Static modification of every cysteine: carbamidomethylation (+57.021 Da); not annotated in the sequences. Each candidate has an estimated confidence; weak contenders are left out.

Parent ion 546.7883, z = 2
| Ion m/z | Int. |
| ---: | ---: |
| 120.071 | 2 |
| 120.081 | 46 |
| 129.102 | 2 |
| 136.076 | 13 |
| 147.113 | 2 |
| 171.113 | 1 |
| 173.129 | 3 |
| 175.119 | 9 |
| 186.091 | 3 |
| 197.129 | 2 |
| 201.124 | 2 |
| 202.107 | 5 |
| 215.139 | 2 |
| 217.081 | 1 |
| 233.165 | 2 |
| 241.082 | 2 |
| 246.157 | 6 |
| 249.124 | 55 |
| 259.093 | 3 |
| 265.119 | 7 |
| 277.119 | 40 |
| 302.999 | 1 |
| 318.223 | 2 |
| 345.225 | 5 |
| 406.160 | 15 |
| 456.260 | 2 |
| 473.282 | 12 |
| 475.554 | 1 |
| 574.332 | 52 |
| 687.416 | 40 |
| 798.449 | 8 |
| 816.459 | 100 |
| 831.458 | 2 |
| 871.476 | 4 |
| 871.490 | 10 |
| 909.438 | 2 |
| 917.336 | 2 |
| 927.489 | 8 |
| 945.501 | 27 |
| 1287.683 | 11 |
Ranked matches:
- FEELTQVAR [99%]
Modified residues: none
Chemical formula: C48H77N13O16
Calculated mass: 1091.5611 Da
Precursor error: +0.8 ppm
Cleavages seen: 8 of 8
Organism: Trichoplusia ni
Order not shown by the fragments: none
Ion assignments: 816.459 -> y_7, 249.124 -> a_2, 574.332 -> y_5, 120.081 -> imm. F, 687.416 -> y_6, 277.119 -> b_2, 945.501 -> y_8, 406.160 -> b_3, 473.282 -> y_4, 175.119 -> y_1, 798.449 -> y_7-H2O, 927.489 -> y_8-H2O, 246.157 -> y_2, 345.225 -> y_3, 259.093 -> internal EE, 456.260 -> y_4-NH3, 197.129 -> internal LT-H2O, 241.082 -> internal EE-H2O, 215.139 -> internal LT, 171.113 -> internal VA

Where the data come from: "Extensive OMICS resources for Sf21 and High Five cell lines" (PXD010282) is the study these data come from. The study's record names Spodoptera frugiperda and Trichoplusia ni. Conditions of this sample: strain: High Five; material: cells; extract: tryptic peptides, high pH reversed-phase prefractionated; method: MaxQuant Andromeda peak list, HCD FTMS. Peptides were generated by digestion with trypsin. Fragment m/z values are singly charged equivalents where a charge could be assigned, and as recorded otherwise.